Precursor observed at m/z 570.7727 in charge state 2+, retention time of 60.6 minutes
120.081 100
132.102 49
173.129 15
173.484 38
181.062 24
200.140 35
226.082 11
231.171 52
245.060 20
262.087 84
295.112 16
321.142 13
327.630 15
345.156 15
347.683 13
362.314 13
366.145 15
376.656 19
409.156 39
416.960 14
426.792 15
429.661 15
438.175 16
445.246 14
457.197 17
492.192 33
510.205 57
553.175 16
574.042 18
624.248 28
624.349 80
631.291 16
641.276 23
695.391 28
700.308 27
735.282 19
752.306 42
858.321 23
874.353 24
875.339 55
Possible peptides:
1. NM[Oxidation]FTNQGTVI (0.99)
Modified residues: oxidation on M2
Calculated mass: 1139.5281 Da
Bond coverage: 7 of 9
Protein match: Transcription factor BTF3 (BTF3, P20290)
Taxon: Homo sapiens
Assigned peaks: 120.081 is F immonium, 132.102 is y1, 231.171 is y2, 245.060 is b2-NH3, 262.087 is b2, 295.112 is internal-M[Oxidation]F, 345.156 is b3-CH4SO, 409.156 is b3, 492.192 is b4-H2O, 510.205 is b4, 624.248 is b5, 735.282 is b6-NH3, 752.306 is b6

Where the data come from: The analysed material came from Homo sapiens. Recorded for this sample: run type: fraction series; strain: SK-N-MC expressing HLA-A*02:01; material: cells; health: Ewing sarcoma; treatment: untreated; extract: HLA class I peptides (bb7.2 immunoprecipitation); fraction: 1. The experiment did not involve protease digestion of the sample. Mass spectrometer: Orbitrap Fusion.